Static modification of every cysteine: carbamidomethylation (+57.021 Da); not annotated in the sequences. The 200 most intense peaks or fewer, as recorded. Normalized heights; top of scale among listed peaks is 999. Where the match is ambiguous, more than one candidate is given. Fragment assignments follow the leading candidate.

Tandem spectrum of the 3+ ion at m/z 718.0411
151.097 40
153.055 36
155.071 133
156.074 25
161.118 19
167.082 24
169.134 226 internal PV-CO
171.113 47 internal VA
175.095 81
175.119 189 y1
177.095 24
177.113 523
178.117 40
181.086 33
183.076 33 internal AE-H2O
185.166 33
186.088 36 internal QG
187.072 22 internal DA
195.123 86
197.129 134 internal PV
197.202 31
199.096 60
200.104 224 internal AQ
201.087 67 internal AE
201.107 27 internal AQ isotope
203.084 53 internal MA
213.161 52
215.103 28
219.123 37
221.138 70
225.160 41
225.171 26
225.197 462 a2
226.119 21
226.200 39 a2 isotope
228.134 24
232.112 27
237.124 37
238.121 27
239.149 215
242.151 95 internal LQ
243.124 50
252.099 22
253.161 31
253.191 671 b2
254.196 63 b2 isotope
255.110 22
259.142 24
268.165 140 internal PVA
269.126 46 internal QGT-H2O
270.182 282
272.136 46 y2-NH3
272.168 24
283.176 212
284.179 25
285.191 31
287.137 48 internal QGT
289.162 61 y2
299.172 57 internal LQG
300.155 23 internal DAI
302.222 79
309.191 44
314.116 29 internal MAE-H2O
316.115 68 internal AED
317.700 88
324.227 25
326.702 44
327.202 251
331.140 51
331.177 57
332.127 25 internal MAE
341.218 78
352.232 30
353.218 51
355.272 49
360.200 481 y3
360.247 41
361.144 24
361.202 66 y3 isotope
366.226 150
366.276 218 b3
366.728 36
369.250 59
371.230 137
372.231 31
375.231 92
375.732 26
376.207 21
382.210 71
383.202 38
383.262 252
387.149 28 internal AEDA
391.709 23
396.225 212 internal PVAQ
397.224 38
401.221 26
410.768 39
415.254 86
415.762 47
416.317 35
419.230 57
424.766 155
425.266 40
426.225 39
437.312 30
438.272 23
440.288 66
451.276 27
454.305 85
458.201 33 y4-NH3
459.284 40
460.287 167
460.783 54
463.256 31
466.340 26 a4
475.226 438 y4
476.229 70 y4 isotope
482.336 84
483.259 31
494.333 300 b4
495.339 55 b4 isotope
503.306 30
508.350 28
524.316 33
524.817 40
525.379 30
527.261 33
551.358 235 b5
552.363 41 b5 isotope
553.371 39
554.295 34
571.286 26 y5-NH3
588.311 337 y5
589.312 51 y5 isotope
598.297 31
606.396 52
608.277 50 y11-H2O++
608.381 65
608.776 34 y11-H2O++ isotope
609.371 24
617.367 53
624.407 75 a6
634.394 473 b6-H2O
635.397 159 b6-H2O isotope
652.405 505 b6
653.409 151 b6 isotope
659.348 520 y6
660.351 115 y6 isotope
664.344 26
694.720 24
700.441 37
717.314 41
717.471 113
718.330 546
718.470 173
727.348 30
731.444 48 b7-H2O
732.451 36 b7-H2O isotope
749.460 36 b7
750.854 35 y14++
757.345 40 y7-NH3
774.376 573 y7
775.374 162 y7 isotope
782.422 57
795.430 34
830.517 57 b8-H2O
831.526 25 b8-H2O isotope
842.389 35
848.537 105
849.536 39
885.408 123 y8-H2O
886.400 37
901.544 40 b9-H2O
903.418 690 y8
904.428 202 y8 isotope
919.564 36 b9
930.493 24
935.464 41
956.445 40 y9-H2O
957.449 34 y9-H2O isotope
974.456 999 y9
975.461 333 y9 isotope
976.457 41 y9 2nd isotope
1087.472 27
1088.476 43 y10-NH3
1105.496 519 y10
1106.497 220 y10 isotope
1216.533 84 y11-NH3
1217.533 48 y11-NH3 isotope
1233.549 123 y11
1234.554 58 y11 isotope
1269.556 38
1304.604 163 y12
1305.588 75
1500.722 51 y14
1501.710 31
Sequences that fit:
#1 (+26.02)-ILLQGTPVAQMAEDAIDANR	good
Theoretical neutral mass: 2151.0994 Da | Share of listed intensity explained: 62% | Backbone bonds with an ion: 18 of 19 | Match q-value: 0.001 | Observed mass: 2151.101 Da | Residues the ladder does not order: I1-L2

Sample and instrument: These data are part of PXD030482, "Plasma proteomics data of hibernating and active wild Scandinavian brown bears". Sample source (organism): Ursus arctos arctos. Sample conditions: material: blood plasma (EDTA); extract: 50K MWCO filter permeate. The proteins had been digested by trypsin. The instrument in this experiment was Q Exactive HF; ions were fragmented by HCD.